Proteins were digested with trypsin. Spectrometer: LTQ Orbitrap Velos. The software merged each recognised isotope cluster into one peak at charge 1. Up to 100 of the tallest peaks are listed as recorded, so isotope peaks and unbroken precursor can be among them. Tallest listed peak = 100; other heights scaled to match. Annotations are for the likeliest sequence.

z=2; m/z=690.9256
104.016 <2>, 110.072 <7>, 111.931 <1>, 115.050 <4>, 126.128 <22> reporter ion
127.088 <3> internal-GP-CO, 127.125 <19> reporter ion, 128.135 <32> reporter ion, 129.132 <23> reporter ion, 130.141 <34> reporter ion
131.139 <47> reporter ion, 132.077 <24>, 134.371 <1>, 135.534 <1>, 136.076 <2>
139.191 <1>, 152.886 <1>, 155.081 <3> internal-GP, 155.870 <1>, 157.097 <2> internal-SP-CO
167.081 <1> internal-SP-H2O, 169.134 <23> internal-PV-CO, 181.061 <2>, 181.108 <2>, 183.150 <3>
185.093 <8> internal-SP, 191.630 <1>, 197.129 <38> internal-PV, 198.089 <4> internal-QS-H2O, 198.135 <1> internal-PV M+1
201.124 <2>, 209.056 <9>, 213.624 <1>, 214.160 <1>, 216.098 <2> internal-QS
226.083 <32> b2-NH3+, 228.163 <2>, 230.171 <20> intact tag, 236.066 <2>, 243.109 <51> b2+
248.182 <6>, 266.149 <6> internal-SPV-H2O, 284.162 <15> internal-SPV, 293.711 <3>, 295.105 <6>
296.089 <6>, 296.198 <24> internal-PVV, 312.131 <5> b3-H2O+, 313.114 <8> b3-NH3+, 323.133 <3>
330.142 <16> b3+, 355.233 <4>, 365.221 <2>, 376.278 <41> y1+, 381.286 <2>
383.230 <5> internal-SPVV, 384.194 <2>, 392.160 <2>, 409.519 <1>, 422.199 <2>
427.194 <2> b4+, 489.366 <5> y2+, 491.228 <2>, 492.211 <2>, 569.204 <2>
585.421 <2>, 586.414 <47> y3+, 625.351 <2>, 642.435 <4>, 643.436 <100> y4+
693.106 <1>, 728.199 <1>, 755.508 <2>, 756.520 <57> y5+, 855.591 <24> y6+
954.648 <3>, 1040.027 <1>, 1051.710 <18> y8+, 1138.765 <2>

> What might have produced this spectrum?
NQSPVVLGPIK(tmt)
How sure: confident, 99%

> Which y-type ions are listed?
y1, y2, y3, y4, y5, y6 and y8.